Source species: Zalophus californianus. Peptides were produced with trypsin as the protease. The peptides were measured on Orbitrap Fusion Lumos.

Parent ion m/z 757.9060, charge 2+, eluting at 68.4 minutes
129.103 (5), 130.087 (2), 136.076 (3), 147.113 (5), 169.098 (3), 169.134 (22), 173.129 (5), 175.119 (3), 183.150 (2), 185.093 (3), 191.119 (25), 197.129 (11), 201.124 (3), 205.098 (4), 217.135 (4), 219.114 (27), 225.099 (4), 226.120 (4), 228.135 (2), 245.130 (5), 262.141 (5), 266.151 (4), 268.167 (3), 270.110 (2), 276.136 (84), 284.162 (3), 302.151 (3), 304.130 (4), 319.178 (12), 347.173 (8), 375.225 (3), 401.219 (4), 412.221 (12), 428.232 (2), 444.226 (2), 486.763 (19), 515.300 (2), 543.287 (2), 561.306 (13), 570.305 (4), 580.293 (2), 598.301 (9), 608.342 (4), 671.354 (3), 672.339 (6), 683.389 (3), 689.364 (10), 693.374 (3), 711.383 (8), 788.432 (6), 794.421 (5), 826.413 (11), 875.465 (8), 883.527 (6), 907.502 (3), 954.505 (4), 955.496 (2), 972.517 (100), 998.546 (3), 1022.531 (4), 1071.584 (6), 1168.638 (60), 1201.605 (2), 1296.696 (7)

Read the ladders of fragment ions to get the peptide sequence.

With m/z 757.9060 and charge 2+, the precursor has a neutral mass of 1513.797 Da.

From a start of water plus a proton (19.018), the y ions read from the C-terminal end:
y1 147.113: +128.095 = K
y2 262.141: +115.028 = D
y3 375.225: +113.084 = L/I
y4 561.306: +186.081 = W
y5 689.364: +128.058 = Q
y6 788.432: +99.068 = V
y7 875.465: +87.033 = S
y8 972.517: +97.052 = P
y9 1071.584: +99.067 = V
y10 1168.638: +97.054 = P
y(n) 1296.696: +128.058 = perhaps Q, or A + G (order unknown)
From: last y ion; to: whole peptide (MH+); difference: 218.11 = perhaps A + F (order unknown)

b ladder, starting at 1.007 for a proton, read from the N-terminus:
b2 219.114: +218.107 = perhaps A + F (order unknown)
b3 276.136: +57.022 = G
b4 347.173: +71.037 = A
b5 444.226: +97.053 = P
b(n) 954.505: +510.279 = a gap, left open

These singly charged ions give only part of the sequence: [218.107]GAPVPSVQWLDK. Leu and Ile weigh the same, so both are written L.

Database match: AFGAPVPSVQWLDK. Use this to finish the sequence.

AF accounts for the 218.107 gap (calc. 218.106).
The peptide's calculated mass is 1513.793 Da.

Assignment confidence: 99%
Peak identities: y1 147.113, y2 262.141, y3 375.225, y4 561.306, y5 689.364, y6 788.432, y7 875.465, y8 972.517, y8++ 486.763, y9 1071.584, y10 1168.638, y12 1296.696, b2 219.114, b3 276.136, b4 347.173, b5 444.226, b10 954.505, y1-H2O 129.103, y1-NH3 130.087, y5-H2O 671.354, y5-NH3 672.339, y8-NH3 955.496, a2 191.119, a4 319.178, AP internal 169.098, PV-CO internal 169.134, PS internal 185.093, PV internal 197.129, FG internal 205.098, GAP internal 226.120, VQ internal 228.135, VPS-H2O internal 266.151, APV internal 268.167, VPS internal 284.162, PSVQ internal 412.221, QWL internal 428.232, PSVQW internal 598.301, PVPSVQ internal 608.342, PSVQWL internal 711.383